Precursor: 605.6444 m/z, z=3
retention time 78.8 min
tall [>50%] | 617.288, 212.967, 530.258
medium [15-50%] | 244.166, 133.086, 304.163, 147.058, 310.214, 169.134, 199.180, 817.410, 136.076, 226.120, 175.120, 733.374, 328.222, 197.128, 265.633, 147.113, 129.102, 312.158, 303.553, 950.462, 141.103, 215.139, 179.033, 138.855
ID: ILTMPVDLDSLSPEER (prob. 90%)
Chemical formula: C78H131N19O28S
Monoisotopic mass: 1813.9132 Da
Precursor mass error: -1.0 ppm
Bond coverage: 6 of 15
Taxon: Bos taurus
Neutral mass: 1813.911 Da
Fragment assignments:
mz,ion
169.134,PV-CO internal
175.120,y1
197.128,PV internal
199.180,a2
215.139,LT internal
265.633,y4++
304.163,y2
310.214,b3-H2O
312.158,PVD internal
328.222,b3
530.258,y4
617.288,y5
817.410,y7

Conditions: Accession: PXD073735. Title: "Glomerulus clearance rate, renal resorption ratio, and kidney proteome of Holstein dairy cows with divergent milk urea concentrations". The sample was prepared from Bos taurus. The proteins underwent trypsin digestion. Which instrument? Q Exactive HF.